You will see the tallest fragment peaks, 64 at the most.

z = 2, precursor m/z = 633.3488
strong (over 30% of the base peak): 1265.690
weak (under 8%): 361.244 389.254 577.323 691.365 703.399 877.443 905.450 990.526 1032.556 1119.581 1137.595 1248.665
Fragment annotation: 361.24: y_2 +K[hydroxyisobutyryl]K, 577.32: y_4 +SE, 691.37: y_5 +N, 877.44: y_6 +W, 990.53: y_7 +I, 1137.60: y_8 +F, 389.25: b_3 +KFI, 905.45: b_7, 1119.58: b_8 +K[hydroxyisobutyryl], 1265.69: parent
Best hit: KFIWNSEK[hydroxyisobutyryl]K
Assignment confidence: good, 90%
Modified residues: hydroxyisobutyrylation on K8; Mass error: +1.2 ppm; Intensity explained: 93%; Protein's organism: Mus musculus; Observed mass: 1264.683 Da

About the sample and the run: The sample was prepared from Mus musculus. Recorded for this sample: material: kidney. The sample was digested using trypsin. These spectra were measured on timsTOF Pro. Note that fragments of known charge are reported as if singly charged.